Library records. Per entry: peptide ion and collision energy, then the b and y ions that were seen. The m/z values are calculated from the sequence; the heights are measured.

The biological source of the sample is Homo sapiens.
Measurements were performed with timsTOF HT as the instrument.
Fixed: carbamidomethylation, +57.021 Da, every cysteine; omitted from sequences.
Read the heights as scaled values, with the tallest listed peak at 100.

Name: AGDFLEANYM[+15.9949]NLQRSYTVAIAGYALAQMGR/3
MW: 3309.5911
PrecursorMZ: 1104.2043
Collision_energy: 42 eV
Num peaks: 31
232.140 75 y(2)
363.181 58 y(3)
491.239 31 y(4)
504.245 88 b(5)
562.277 41 y(5)
575.805 58 y(11)++
633.288 98 b(6)
675.361 96 y(6)
704.325 44 b(7)
746.398 34 y(7)
792.914 36 y(15)++
818.368 33 b(8)
863.896 70 b(15)++
909.461 54 y(8)
914.480 40 y(17)++
945.428 49 b(16)++
966.483 65 y(9)
1037.520 37 y(10)
1081.005 62 b(19)++
1137.547 88 b(20)++
1150.604 52 y(11)
1173.065 54 b(21)++
1201.576 30 b(22)++
1221.641 100 y(12)
1247.122 30 y(22)++
1283.108 59 b(23)++
1304.144 48 y(23)++
1318.626 59 b(24)++
1339.662 47 y(24)++
1421.757 41 y(14)
1460.726 38 y(26)++

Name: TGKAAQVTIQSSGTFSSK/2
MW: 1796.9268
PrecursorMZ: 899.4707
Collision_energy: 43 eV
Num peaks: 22
287.171 83 b(3)
321.177 53 y(3)
358.208 63 b(4)
429.246 80 b(5)
557.304 100 b(6)
569.293 74 y(5)
626.314 64 y(6)
656.373 62 b(7)
713.346 64 y(7)
757.420 74 b(8)
800.378 59 y(8)
870.504 62 b(9)
928.437 74 y(9)
998.563 52 b(10)
1041.521 90 y(10)
1085.595 35 b(11)
1142.569 60 y(11)
1229.648 46 b(13)
1241.637 42 y(12)
1369.696 80 y(13)
1440.733 33 y(14)
1477.765 44 b(15)

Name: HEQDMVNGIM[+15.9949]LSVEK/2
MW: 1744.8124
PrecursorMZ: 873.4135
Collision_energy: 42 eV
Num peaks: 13
276.155 63 y(2)
395.167 43 b(3)
510.194 100 b(4)
575.340 63 y(5)
641.235 63 b(5)
740.303 43 b(6)
854.346 32 b(7)
911.368 37 b(8)
1006.524 38 y(9)
1024.452 57 b(9)
1105.592 34 y(10)
1171.487 81 b(10)
1236.633 27 y(11)

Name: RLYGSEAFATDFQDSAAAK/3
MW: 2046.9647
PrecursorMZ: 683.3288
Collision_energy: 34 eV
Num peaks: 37
218.150 10 y(2)
289.187 8 y(3)
345.674 13 y(7)++
360.224 11 y(4)
389.198 18 b(7)++
419.209 10 y(8)++
433.256 7 b(3)
447.256 36 y(5)
462.732 12 b(8)++
476.722 10 y(9)++
490.277 12 b(4)
498.251 31 b(9)++
527.246 18 y(10)++
548.775 13 b(10)++
562.283 87 y(6)
562.765 13 y(11)++
577.309 36 b(5)
606.288 12 b(11)++
636.299 8 y(12)++
671.817 4 y(13)++
679.822 22 b(12)++
690.342 46 y(7)
706.352 73 b(6)
777.389 100 b(7)
837.410 40 y(8)
844.881 7 b(15)++
924.457 45 b(8)
952.437 44 y(9)
995.495 8 b(9)
1053.485 38 y(10)
1096.542 9 b(10)
1124.522 16 y(11)
1211.569 16 b(11)
1271.590 11 y(12)
1342.627 5 y(13)
1358.638 5 b(12)
1486.696 7 b(13)

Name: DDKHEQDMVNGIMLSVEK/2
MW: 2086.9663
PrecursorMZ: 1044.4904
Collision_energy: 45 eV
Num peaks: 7
462.256 72 y(4)
496.215 100 b(4)
625.258 56 b(5)
706.380 84 y(6)
753.316 54 b(6)
819.464 88 y(7)
1098.452 100 b(9)

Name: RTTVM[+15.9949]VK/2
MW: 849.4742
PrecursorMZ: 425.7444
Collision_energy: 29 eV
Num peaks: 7
359.204 37 b(3)
393.217 39 y(3)
458.272 45 b(4)
492.285 100 y(4)
605.308 53 b(5)
694.380 31 y(6)
704.376 23 b(6)

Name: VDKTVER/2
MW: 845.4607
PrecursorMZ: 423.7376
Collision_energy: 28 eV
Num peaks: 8
304.162 16 y(2)
343.198 8 b(3)
403.230 26 y(3)
444.245 5 b(4)
504.278 100 y(4)
632.373 31 y(5)
672.356 4 b(6)
747.400 81 y(6)